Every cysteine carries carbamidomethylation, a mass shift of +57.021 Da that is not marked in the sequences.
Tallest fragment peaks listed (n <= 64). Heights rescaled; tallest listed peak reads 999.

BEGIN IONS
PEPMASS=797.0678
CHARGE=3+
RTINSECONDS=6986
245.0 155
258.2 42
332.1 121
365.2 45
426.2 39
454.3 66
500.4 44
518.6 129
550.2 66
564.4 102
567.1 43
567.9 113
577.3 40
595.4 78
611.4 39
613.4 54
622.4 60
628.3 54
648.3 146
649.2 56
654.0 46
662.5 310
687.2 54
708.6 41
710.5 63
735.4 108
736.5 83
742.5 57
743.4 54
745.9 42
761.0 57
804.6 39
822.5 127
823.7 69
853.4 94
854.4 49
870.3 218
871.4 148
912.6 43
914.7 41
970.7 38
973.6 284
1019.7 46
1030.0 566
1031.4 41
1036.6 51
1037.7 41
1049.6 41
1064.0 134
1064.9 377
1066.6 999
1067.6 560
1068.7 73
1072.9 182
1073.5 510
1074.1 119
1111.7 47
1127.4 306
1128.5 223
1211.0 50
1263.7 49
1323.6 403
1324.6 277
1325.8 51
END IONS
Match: IPTNMANQPCPVPGPISAVISPE
How sure: 0.90
Competing matches: none
PTMs: only the fixed ones; Molecular formula: C104H169N27O33S2; Calculated monoisotopic mass: 2388.1818 Da; Matched intensity: 59%; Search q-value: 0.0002; Precursor neutral mass: 2388.182 Da; Order taken from the database: I1-N4, M5-A6, N7-Q8, P9-C10, P11-V12, P13-I20, P22-E23
Peak assignments:
245.0 y(2)
332.1 y(3)
1066.6 y(11)
426.2 b(4)
628.3 b(6)
870.3 b(8)
1127.4 b(10)
564.4 b(10)++
1323.6 b(12)
662.5 b(12)++
1030.0 b(20)++
1073.5 b(21)++
1064.0 b(21)-H2O++
871.4 b(8) isotope
1067.6 y(11) isotope
1128.5 b(10) isotope
1324.6 b(12) isotope

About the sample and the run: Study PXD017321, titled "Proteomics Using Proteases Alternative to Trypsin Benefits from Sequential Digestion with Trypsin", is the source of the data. The sample was sourced from Schizosaccharomyces pombe OY26. The peptide ions were fragmented by CID; the mass spectrometer was LTQ Orbitrap Elite. MS2 resolution: low (0.5 m/z tolerance).